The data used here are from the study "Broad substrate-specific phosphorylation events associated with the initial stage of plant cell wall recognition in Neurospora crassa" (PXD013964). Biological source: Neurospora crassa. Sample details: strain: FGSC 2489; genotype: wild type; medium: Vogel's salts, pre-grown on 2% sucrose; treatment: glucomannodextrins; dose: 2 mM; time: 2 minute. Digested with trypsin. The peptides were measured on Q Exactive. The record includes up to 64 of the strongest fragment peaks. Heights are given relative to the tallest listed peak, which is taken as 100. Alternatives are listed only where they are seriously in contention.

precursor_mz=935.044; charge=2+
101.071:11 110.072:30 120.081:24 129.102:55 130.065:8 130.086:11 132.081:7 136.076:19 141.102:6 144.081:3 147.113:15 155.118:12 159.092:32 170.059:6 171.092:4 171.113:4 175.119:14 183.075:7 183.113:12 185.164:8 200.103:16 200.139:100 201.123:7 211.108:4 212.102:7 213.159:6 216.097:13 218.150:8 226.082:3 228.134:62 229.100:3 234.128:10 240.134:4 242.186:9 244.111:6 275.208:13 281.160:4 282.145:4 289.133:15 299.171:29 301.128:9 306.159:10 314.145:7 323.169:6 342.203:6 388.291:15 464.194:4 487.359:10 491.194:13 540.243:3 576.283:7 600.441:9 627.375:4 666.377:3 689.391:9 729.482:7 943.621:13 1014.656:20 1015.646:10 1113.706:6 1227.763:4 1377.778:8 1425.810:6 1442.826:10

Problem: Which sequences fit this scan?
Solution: NIAQNTNVATIELVLKK [99%]

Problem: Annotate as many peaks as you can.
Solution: 101.071 imm(Q), 129.102 y1-H2O, 130.086 y1-NH3, 147.113 y1, 171.113 internal VA, 185.164 internal LV-CO, 200.103 internal AQ, 200.139 a2, 211.108 b2-NH3, 213.159 internal LV, 216.097 internal NT, 228.134 b2, 242.186 internal LK, 275.208 y2, 281.160 b3-H2O, 282.145 b3-NH3, 299.171 b3, 314.145 internal AQN, 342.203 internal ELV, 388.291 y3, 487.359 y4, 600.441 y5, 729.482 y6, 943.621 y8, 1014.656 y9, 1113.706 y10, 1227.763 y11, 1425.810 y13-NH3

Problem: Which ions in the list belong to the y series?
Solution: y1, y2, y3, y4, y5, y6, y8, y9, y10 and y11.

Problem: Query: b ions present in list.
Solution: b2 and b3.

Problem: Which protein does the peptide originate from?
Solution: Eukaryotic translation initiation factor 3 subunit A (eif3a, Q7RWT1), residues 78 to 94.

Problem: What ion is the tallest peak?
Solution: Assignment for m/z 200.139: a2, i.e. the first 2 residues (NI), charge 1+, minus CO.